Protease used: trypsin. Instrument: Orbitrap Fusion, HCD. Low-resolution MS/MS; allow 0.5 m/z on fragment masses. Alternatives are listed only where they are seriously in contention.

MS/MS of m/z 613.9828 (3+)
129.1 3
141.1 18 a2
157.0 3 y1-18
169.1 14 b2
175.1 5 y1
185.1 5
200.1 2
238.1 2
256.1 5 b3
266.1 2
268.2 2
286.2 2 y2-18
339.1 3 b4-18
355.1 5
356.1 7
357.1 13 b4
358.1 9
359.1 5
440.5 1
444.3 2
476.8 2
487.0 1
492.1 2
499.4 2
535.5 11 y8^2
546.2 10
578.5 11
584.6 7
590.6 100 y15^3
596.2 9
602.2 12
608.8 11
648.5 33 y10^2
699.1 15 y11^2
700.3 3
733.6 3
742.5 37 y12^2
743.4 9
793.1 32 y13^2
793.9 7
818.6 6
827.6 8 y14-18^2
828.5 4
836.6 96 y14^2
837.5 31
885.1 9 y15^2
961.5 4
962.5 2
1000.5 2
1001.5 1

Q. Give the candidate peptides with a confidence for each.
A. APSTSTPEPTRKPWER, probability 99%

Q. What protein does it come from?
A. Protein enabled homolog (Enah, Q03173), residues 716 to 731.